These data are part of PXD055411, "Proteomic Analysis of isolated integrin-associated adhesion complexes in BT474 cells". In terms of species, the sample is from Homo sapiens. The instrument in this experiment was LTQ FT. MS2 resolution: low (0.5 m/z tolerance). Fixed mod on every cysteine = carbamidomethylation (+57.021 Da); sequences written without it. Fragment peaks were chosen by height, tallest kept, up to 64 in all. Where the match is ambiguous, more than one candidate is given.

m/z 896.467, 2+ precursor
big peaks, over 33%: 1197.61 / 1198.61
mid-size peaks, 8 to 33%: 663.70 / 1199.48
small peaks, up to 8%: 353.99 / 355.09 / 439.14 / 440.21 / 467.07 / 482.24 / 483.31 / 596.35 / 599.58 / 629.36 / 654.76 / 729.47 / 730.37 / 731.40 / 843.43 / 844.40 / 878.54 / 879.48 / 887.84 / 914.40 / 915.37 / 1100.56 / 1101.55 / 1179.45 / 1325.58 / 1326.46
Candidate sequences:
1. (-nh3)-CPLLKPWALTFSYGR (99%)
Chemical formula: C86H126N20O20S
Calculated monoisotopic mass: 1790.9178 Da
Matched intensity: 88%
Neutral mass: 1790.919 Da
Order not fixed by the main ion series: C1-L3, S12-R15
Ion assignments: {"y10": 1197.61, "y10+i": 1198.61, "y11²⁺": 663.70, "b3": 353.99, "y11": 1325.58, "y7": 843.43, "y6": 730.37, "a4": 439.14, "y8": 914.40, "b4": 467.07, "y7+i": 844.40, "y5": 629.36, "b7": 878.54, "y9": 1100.56, "y11+i": 1326.46, "y4": 482.24, "b7+i": 879.48, "y9+i": 1101.55, "y6+i": 731.40, "b3+i": 355.09}